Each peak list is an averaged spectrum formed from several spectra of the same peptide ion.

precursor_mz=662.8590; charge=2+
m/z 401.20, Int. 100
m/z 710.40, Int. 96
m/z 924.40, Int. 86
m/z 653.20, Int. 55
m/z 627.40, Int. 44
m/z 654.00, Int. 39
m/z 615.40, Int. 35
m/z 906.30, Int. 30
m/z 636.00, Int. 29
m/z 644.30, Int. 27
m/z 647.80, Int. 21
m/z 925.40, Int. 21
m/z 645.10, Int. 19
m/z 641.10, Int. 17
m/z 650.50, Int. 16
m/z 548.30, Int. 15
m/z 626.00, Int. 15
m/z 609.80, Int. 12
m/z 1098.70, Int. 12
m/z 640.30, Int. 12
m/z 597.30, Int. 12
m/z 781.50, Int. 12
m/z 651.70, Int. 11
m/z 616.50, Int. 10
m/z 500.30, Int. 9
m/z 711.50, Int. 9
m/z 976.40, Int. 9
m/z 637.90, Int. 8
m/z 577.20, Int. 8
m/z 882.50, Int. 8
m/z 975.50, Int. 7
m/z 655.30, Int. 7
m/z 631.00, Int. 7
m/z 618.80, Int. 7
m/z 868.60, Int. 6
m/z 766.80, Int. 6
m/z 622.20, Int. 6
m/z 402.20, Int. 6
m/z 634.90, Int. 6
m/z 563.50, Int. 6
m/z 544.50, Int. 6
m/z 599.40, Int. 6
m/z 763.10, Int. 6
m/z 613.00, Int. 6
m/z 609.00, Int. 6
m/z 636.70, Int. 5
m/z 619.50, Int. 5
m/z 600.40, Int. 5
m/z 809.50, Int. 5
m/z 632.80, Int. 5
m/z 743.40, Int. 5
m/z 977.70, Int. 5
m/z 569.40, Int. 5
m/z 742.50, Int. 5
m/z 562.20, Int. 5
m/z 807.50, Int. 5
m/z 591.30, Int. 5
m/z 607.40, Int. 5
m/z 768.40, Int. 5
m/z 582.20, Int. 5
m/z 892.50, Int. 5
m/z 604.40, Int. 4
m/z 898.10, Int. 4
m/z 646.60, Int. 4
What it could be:
* LLDDSAPLVPER 99%
PTMs: none; Share of listed intensity explained: 43%; Cleavages seen: 6 of 11; Organism: Schizosaccharomyces pombe; Residues the ladder does not order: P7-L8, P10-R12
Annotation: 401.20 = y3, 402.20 = y3 isotope, 500.30 = y4, 597.30 = b6-H2O, 615.40 = b6, 616.50 = b6 isotope, 710.40 = y6, 711.50 = y6 isotope, 781.50 = y7, 807.50 = b8-H2O, 868.60 = y8, 924.40 = b9, 925.40 = b9 isotope, 1098.70 = y10

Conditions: This sample is of Schizosaccharomyces pombe origin. Note that fragmentation was by CID. MS2 resolution: low (0.5 m/z tolerance).